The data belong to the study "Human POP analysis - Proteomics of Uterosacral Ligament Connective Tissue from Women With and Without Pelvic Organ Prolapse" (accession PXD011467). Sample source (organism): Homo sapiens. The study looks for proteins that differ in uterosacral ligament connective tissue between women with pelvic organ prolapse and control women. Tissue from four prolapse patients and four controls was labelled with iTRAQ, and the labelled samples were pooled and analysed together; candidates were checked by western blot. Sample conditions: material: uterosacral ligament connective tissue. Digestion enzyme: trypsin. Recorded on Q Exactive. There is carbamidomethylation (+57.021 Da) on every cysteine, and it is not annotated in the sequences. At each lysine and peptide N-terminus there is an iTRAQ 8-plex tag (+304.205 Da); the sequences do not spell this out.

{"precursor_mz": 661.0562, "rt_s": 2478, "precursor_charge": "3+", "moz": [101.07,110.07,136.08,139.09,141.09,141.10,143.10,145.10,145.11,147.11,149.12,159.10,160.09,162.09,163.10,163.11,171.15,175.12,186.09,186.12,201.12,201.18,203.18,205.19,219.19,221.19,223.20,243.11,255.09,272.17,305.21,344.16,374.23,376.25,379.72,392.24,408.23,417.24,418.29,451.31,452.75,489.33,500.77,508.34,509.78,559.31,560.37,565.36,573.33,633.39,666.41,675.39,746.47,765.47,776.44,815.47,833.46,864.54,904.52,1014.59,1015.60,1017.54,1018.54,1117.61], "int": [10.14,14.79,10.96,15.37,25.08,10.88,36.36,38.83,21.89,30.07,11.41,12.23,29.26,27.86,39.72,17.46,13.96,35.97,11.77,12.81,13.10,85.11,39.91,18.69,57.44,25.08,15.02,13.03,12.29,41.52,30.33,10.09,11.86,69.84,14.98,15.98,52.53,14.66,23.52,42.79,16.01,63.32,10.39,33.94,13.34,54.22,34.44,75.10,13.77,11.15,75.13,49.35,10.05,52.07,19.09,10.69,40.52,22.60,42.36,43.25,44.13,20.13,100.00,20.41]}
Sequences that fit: {"AIADTGANVVVTGGK": "99%"}
Modifications: only the fixed ones
Molecular formula: C72[13C]14H149N23[15N]2O27
Calculated mass: 1980.1465 Da
Share of listed intensity explained: 40%
Cleavages seen: 13 of 14
From protein: T-complex protein 1 subunit theta (CCT8, P50990)
Residues: 282-296
Organism: Homo sapiens
Order taken from the database: A7-N8
Ions assigned: 243.11 = int GAN, 305.21 = tag ion, 344.16 = int TGAN, 374.23 = y5-H2O²⁺, 376.25 = b1, 451.31 = y1, 489.33 = b2, 508.34 = y2, 560.37 = b3, 565.36 = y3, 666.41 = y4, 675.39 = b4, 765.47 = y5, 776.44 = b5, 833.46 = b6, 864.54 = y6, 1018.54 = b8, 1117.61 = b9